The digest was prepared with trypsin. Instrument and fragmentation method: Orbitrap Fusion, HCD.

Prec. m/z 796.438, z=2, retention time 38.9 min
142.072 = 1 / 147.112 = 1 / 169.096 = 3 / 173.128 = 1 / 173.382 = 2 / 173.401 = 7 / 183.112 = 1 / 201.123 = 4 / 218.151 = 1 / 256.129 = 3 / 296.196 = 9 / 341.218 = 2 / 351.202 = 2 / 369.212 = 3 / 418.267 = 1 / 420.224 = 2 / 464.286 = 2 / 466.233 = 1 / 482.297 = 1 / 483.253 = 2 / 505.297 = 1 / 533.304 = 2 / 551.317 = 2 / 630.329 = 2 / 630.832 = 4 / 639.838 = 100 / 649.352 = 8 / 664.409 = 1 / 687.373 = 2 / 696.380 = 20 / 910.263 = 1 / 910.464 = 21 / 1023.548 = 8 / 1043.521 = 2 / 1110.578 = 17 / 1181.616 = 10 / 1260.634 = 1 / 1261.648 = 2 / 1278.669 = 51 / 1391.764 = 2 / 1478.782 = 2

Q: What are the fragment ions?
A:
ion	m/z
y(1) +K	147.112
y(2) +A	218.151
y(4) +SL	418.267
y(5) +S	505.297
y(7) +GS	649.352
y(9) +NF	910.464
y(10) +I	1023.548
y(11) +S	1110.578
y(12) +A	1181.616
y(13) +P	1278.669
y(13) 2+	639.838
y(14) +L	1391.764
y(14) 2+	696.380
y(15) +S	1478.782
b(2) +IS	201.123
b(5) +LPA	482.297
b(13)	1261.648
y(13)-H2O 2+	630.832
y(14)-H2O 2+	687.373
b(2)-H2O	183.112
b(3)-H2O	296.196
b(5)-H2O	464.286
b(6)-H2O	551.317
b(7)-H2O	664.409
a(2)	173.128
int(PA)	169.096
int(PAS)	256.129
int(SLPA)	369.212
int(PASIN)	483.253
int(PASINF)	630.329

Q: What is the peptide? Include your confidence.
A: ISLPASINFGSSSLAK (0.99)

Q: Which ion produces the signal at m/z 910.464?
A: The ion y(9) gives the peak at m/z 910.464; it corresponds to the last 9 residues (NFGSSSLAK), charge 1+.

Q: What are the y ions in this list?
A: y1, y2, y4, y5, y7, y9, y10, y11, y12, y13, y14 and y15.